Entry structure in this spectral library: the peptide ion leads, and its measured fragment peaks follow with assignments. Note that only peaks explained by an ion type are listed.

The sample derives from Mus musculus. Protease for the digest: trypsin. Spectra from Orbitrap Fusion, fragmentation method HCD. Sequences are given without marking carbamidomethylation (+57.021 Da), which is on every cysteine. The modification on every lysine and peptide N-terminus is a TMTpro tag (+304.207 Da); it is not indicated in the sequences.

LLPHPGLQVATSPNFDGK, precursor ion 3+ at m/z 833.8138
- 110.072 (138) immonium H
- 120.081 (247) immonium F
- 212.104 (154) int. PN
- 268.166 (158) int. PGL
- 305.216 (253) cleaved tag
- 383.253 (424) b4++
- 396.225 (373) int. PGLQ
- 418.301 (510) b1
- 451.323 (679) y1
- 460.290 (503) b6++
- 508.343 (644) y2
- 516.833 (393) b7++
- 531.385 (841) b2
- 580.862 (999) b8++
- 623.369 (322) y3
- 630.396 (459) b9++
- 665.914 (392) b10++
- 737.502 (319) a4
- 750.951 (192) b12-H2O++
- 765.498 (753) b4
- 770.435 (139) y4
- 884.484 (168) y5
- 981.535 (951) y6
- 1068.568 (212) y7
- 1169.613 (161) y8
- 1240.652 (204) y9
Confidence: 0.99